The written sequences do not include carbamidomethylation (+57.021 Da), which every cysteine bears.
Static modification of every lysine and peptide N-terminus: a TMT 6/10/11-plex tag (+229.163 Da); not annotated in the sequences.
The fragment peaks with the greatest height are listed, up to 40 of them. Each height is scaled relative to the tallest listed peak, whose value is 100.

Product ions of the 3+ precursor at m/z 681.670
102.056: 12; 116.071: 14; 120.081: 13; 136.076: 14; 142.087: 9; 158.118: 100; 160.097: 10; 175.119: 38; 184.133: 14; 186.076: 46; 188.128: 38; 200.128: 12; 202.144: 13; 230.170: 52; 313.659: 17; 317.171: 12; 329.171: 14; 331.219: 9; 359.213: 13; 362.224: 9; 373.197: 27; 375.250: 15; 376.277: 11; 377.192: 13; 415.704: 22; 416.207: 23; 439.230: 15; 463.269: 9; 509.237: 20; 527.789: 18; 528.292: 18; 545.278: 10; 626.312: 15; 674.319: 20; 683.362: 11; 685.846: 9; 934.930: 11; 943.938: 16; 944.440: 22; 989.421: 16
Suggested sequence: EGEEAEDEKETYR (99%)
Theoretical neutral mass: 2041.9846 Da | From protein: Trem-like transcript 1 protein (Treml1, Q8K558) | Protein's organism: Mus musculus | Order taken from the database: G2-E3, A5-D7, K9-E10, T11-Y12
Ion assignments:
m/z 102.06: E immonium
m/z 136.08: Y immonium
m/z 175.12: y1
m/z 230.17: intact tag
m/z 331.22: a1
m/z 359.21: b1
m/z 439.23: y3
m/z 463.27: y5++
m/z 527.79: y6++
m/z 528.29: y6++ iso1
m/z 545.28: b3
m/z 674.32: b4
m/z 989.42: b7

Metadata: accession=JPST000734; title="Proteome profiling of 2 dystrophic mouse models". Organism of origin: Mus musculus. Recorded for this sample: strain: C57BL/6 background; material: tibialis anterior muscle; health: mixed: healthy and Duchenne muscular dystrophy models; time: 80 weeks of age; multiplexed genotypes: wild type, mdx, mdx52 (3 mice each); fraction: IEF fraction 22. The digesting enzyme was trypsin. For these measurements the instrument was Q Exactive and fragmentation was done by HCD.